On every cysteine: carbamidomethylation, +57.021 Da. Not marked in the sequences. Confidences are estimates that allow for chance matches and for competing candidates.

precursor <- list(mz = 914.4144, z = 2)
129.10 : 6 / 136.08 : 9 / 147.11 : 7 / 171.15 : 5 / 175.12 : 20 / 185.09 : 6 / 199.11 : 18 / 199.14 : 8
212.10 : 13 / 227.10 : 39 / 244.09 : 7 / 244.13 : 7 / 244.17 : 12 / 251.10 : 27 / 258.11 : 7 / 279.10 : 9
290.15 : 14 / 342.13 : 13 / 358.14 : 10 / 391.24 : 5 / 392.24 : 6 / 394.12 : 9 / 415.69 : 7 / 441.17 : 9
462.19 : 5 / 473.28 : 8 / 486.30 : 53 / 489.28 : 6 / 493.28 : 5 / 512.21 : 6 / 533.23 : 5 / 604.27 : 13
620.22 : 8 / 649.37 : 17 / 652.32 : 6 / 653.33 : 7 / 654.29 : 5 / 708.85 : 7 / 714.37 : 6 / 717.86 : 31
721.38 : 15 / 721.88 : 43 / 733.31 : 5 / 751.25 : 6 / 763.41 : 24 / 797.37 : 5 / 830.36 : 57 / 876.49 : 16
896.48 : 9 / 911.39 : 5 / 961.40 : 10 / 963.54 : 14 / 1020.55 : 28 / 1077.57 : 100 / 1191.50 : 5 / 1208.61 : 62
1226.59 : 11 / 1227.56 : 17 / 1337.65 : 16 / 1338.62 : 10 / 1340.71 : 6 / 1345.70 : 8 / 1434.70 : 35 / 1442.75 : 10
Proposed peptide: DYDPEMGGSLNYPLTR
Estimated probability: 0.99
Modifications: none; Calculated mass: 1826.8145 Da; Share of listed intensity explained: 57%; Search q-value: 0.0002; Precursor neutral mass: 1826.814 Da; Residues the ladder does not order: D1-Y2, G8-S9, P13-T15
Fragment ions: y10 = 1077.57, y11 = 1208.61, y4 = 486.30, int(PE) = 227.10, y13 = 1434.70, y13++ = 717.86, y9 = 1020.55, a2 = 251.10, y6 = 763.41, y1 = 175.12, int(PE-CO) = 199.11, y5 = 649.37, y12 = 1337.65, y7 = 876.49, int(DPE) = 342.13, int(PEM) = 358.14, b2 = 279.10, imm. Y = 136.08, b3 = 394.12, b5 = 620.22, y13-H2O++ = 708.85, b6 = 751.25

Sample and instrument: The sample was taken from Segatella baroniae B14. Sample conditions: strain: B14; material: cells; medium: M2-B. Protease used: trypsin. How were the spectra acquired? On Q Exactive HF, using HCD.